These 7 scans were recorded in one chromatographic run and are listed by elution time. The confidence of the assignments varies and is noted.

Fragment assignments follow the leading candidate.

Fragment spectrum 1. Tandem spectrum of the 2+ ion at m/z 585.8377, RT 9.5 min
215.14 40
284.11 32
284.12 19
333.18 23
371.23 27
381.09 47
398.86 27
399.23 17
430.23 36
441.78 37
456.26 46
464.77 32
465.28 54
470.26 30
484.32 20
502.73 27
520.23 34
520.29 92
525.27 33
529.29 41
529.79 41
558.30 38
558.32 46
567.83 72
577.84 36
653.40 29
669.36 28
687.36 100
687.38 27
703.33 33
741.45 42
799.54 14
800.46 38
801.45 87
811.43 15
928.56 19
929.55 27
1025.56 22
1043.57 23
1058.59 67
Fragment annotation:
* 687.36 = y6
* 520.29 = y9-H2O++
* 456.26 = y8-NH3++
* 558.32 = y5
* 741.45 = b6
* 529.29 = y9++
* 529.79 = y9++ 13C
* 215.14 = a2
* 800.46 = y7
* 430.23 = y4
* 464.77 = y8++
* 669.36 = y6-H2O
* 371.23 = b3
* 333.18 = y3
* 484.32 = b4
* 284.12 = internal-PGE
* 928.56 = y8
First choice: IEKLEKPGEK, almost certain, 99%
Mods: none | Molecular formula: C52H91N13O17 | Mass error: -4.0 ppm | Share of listed intensity explained: 45% | Measured neutral mass: 1169.661 Da | Residues whose order the peaks leave open: G8-K10

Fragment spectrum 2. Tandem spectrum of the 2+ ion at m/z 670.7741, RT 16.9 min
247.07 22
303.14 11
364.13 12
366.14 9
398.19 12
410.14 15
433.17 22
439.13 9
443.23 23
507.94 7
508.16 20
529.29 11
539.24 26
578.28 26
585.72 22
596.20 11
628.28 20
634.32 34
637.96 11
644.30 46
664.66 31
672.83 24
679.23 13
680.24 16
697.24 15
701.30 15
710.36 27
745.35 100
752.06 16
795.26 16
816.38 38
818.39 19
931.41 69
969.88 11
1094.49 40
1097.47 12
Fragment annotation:
* 745.35 = y7
* 931.41 = y9
* 644.30 = y6
* 1094.49 = y10
* 816.38 = y8
* 247.07 = b2
* 410.14 = b3
* 697.24 = b6
* 679.23 = b6-H2O
* 596.20 = b5
First choice: DMYDATDNPNGK, highly likely, 90%
Mods: none | Molecular formula: C54H81N15O23S | Mass error: -1.0 ppm | Share of listed intensity explained: 45% | From protein: SusC/RagA family TonB-linked outer membrane protein (BKM63_19805, A0A1J7CKN1) | Protein's organism: Flavobacterium johnsoniae | Measured neutral mass: 1339.534 Da | Residues whose order the peaks leave open: D1-M2, D7-K12

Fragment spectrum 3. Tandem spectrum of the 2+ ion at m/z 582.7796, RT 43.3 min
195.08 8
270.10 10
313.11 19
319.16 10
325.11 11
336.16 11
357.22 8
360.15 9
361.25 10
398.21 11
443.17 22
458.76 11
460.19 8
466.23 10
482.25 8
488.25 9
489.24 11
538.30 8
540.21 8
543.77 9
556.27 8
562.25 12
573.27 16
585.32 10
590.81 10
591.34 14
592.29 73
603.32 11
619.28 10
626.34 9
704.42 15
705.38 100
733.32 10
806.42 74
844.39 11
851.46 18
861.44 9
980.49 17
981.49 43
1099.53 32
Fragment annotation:
* 705.38 = y7
* 806.42 = y8
* 592.29 = y6
* 573.27 = b5
* 319.16 = y3
* 488.25 = y9-NH3++
* 460.19 = b4
First choice: DGWTITTADGK, highly likely, 90%
Mods: none | Molecular formula: C50H77N13O19 | Mass error: -1.0 ppm | Share of listed intensity explained: 41% | From protein: Methionine aminopeptidase (map, A0A1M5FWJ4) | Protein's organism: Flavobacterium johnsoniae | Measured neutral mass: 1163.545 Da | Residues whose order the peaks leave open: D1-W3, T6-A8, D9-K11

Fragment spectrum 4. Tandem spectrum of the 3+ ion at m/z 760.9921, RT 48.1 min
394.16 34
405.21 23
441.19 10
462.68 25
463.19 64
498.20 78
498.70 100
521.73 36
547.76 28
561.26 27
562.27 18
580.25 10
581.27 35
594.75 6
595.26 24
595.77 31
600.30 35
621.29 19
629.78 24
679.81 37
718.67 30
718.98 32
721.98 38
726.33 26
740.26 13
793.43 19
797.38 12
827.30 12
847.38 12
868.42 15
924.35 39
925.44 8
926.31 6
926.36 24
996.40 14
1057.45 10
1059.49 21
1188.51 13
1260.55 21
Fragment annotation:
* 498.20 = y9++
* 924.35 = y8
* 726.33 = b7
* 462.68 = y8++
* 740.26 = y6
* 827.30 = y7
* 925.44 = b10
First choice: MAVSHAEAGADFVAPSDMM[+15.9949]DGR, about even, 50% / MAVSHAEAGADFVAPSDM[+15.9949]MDGR, about even, 40%
The fragments leave the site open.
From protein: Delta-aminolevulinic acid dehydratase (SAMN05444388_108133, A0A1M5RFL4) | Protein's organism: Flavobacterium johnsoniae | Measured neutral mass: 2279.954 Da

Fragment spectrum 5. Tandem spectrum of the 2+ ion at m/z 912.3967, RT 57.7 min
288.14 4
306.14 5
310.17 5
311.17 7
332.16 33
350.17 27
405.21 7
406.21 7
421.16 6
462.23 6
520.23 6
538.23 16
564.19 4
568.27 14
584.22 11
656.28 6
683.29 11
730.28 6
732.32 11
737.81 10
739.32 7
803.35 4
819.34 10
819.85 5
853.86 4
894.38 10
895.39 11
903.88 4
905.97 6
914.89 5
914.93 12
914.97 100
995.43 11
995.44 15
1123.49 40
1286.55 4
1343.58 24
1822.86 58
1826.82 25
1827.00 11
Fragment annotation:
* 1123.49 = y8
* 332.16 = b3-H2O
* 350.17 = b3
* 1343.58 = y10
* 538.23 = b5
* 995.44 = y7
* 568.27 = y4
* 895.39 = y6 13C
* 683.29 = b6-H2O
* 894.38 = y6
* 737.81 = y11++
* 819.34 = y12++
* 520.23 = b5-H2O
* 310.17 = y2
* 1286.55 = y9
* 853.86 = y13-H2O++
* 903.88 = prec-NH3++
First choice: VSYMGYQTYYEEYK, almost certain, 99%
Mods: none | Molecular formula: C85H114N16O27S | Mass error: +1.6 ppm | Share of listed intensity explained: 43% | From protein: Outer membrane receptor proteins, mostly Fe transport (SAMN05444388_113112, A0A1M5UEQ7) | Protein's organism: Flavobacterium johnsoniae | Measured neutral mass: 1822.779 Da | Residues whose order the peaks leave open: V1-S2, Y13-K14

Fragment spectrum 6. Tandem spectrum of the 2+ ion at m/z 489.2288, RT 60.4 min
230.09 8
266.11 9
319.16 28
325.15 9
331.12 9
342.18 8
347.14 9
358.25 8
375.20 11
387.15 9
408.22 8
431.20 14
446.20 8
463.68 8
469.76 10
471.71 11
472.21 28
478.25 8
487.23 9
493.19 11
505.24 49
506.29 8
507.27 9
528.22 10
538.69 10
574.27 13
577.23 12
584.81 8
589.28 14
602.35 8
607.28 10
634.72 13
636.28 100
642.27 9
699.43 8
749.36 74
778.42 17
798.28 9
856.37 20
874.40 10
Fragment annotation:
* 636.28 = y5
* 325.15 = b3-NH3
* 342.18 = b3
First choice: QNVNC[+57.0215]NTK, about even, 60% / none of these, about even, 40%
Measured neutral mass: 976.443 Da

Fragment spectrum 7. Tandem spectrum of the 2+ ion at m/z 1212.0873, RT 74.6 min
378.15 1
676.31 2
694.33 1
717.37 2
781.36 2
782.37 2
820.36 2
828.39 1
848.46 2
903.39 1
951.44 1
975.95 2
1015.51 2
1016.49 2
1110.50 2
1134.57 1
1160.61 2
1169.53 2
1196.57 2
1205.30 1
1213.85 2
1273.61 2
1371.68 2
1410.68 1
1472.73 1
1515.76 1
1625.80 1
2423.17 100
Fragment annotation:
* 1371.68 = y11
* 781.36 = b7
* 1015.51 = y8
* 717.37 = y5
* 820.36 = b8-H2O
* 676.31 = b6-H2O
* 694.33 = b6
* 1472.73 = y12
* 1625.80 = y14-NH3
First choice: YC[+57.0215]GVTISGITVQESPNWLQDR, highly likely, 90%
Mods: carbamidomethylation on C2 | Molecular formula: C105H163N29O35S | Mass error: +0.6 ppm | Share of listed intensity explained: 10% | From protein: Phenylalanine--tRNA ligase beta subunit (pheT, A0A1M5SIL1) | Protein's organism: Flavobacterium johnsoniae | Measured neutral mass: 2422.160 Da | Residues whose order the peaks leave open: Y1-I6, G8-I9, V11-E13, S14-N16, W17-R21

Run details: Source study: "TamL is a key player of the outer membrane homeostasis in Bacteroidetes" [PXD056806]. The sample was obtained from Flavobacterium johnsoniae. Recorded for this sample: medium: CYE medium. Proteolysis was carried out with trypsin. MS instrument: timsTOF Pro.